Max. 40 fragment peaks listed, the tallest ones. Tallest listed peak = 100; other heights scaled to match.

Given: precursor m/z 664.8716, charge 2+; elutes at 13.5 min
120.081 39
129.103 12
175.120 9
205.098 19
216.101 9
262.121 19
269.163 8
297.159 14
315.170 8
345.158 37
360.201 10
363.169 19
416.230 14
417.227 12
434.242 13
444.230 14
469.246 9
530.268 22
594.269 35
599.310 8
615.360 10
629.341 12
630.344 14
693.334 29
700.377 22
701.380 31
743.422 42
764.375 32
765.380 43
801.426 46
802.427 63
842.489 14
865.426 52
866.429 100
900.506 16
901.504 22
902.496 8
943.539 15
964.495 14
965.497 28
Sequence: IGSGATVGAGAVVNR (confidence 0.90)
Modifications: none
Calculated monoisotopic mass: 1327.7208 Da
Mass error: +5.9 ppm
Intensity explained: 13%
Bond coverage: 6 of 14
From protein: Bacterial transferase hexapeptide (Six repeats) (DEACI_2083, A0A8S0Y4Q8)
Protein positions: 187-201
Protein's organism: Acididesulfobacillus acetoxydans
Order not fixed by the main ion series: I1-G4, G8-A9, G10-N14
Peak identities: 175.120 y1, 615.360 y6, 743.422 y8, 842.489 y9, 943.539 y10, 315.170 b4, 297.159 b4-18, 469.246 b6-18
Likely co-fragmented peptide: FGGTVTAVSM(+15.99)GGAR/2 at m/z 663.83, with 205.098 b2, 262.121 b3, 360.201 y4, 363.169 b4, 594.269 y6, 764.375 y8, 865.426 y9, 964.495 y10

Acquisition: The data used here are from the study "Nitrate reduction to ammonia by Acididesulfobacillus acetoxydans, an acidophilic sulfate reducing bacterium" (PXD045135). The sample analysed here came from Acididesulfobacillus acetoxydans. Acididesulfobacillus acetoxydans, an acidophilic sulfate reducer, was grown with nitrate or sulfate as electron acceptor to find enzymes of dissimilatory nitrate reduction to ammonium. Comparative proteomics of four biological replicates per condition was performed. Sample conditions: strain: DSM 29876; material: cells; medium: anoxic basal medium with glycerol and yeast extract; time: mid-exponential phase; treatment: nitrate as electron acceptor (20 mM nitrate). enzyme=trypsin. For these measurements the instrument was Orbitrap Exploris 480 and fragmentation was done by HCD.